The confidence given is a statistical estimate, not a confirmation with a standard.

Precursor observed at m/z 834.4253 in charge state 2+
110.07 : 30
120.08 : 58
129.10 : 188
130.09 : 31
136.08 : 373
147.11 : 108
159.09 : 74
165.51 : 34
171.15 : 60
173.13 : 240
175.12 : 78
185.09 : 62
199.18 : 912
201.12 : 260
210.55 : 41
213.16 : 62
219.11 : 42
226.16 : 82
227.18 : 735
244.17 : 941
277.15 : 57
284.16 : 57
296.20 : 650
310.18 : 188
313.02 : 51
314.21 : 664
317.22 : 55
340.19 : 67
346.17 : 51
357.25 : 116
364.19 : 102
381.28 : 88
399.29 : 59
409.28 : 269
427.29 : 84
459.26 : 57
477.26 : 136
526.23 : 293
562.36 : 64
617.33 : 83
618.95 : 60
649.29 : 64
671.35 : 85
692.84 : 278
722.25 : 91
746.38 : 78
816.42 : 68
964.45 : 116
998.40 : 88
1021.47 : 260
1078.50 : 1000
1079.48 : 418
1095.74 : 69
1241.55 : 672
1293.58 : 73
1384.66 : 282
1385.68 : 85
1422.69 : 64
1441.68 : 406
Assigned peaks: 129.10 y1-H2O, 130.09 y1-NH3, 136.08 Y immonium, 147.11 y1, 173.13 internal IS-CO, 199.18 a2, 201.12 internal IS, 226.16 y2-H2O, 227.18 b2, 244.17 y2, 277.15 internal LY, 296.20 b3-H2O, 314.21 b3, 346.17 internal SLY-H2O, 357.25 y3, 364.19 internal SLY, 399.29 a4, 409.28 b4-H2O, 427.29 b4, 617.33 y5, 746.38 y6, 964.45 y8, 1021.47 y9, 1078.50 y10, 1241.55 y11, 1293.58 b12-H2O
Rank 1: LISLYGGSMEEMIPK [99%]
PTMs: none; Chemical formula: C74H122N16O23S2; Monoisotopic mass: 1666.8310 Da; Species: Homo sapiens; Neutral mass: 1666.836 Da

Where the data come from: The analysed material came from Homo sapiens. The protease used was trypsin. Fragmentation was carried out by HCD.